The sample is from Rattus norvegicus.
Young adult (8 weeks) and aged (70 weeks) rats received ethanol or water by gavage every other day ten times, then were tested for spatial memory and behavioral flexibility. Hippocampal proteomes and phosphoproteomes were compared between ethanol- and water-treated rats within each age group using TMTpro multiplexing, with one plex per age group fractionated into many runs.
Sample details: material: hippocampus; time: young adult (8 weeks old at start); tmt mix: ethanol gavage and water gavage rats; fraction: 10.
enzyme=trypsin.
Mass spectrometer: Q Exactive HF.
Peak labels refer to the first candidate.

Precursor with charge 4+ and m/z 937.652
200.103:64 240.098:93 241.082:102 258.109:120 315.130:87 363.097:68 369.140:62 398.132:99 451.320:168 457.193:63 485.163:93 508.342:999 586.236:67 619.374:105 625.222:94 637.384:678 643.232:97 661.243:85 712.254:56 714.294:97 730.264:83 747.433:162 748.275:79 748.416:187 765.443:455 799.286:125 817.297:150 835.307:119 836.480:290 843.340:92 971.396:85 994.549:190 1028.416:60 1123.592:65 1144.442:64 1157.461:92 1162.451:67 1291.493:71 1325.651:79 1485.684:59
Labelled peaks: internal AQ (200.103), internal EQ-H2O (240.098), internal EQ (258.109), internal EQG (315.130), internal C(cam)SD (363.097), b5-H2O (398.132), y1 (451.320), internal PTEE (457.193), b6-H2O (485.163), y2 (508.342), internal PTEEE (586.236), y3-H2O (619.374), y3 (637.384), b8-H2O (643.232), b8 (661.243), internal PTEEEQ (714.294), b9-H2O (730.264), y4-H2O (747.433), b9 (748.275), y4-NH3 (748.416), y4 (765.443), b10-H2O (817.297), b10 (835.307), y5 (836.480), y7 (994.549), y8 (1123.592), b13-H2O (1144.442), b13 (1162.451), b14 (1291.493), y10 (1325.651), y11 (1485.684)
Suggested sequence: EGGGDSSASSPTEEEQEQGEISAC(cam)SDEGTAQEGK(tmtpro)
Chance of being right: 90%
Calculated mass: 3746.5782 Da
Bond coverage: 14 of 33
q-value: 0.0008
Protein match: MARCKS-related protein (Marcksl1, Q9EPH2)
Stretches of unproven order: E1-A8, P11-E13, E15-A23, S25-D26, G28-T29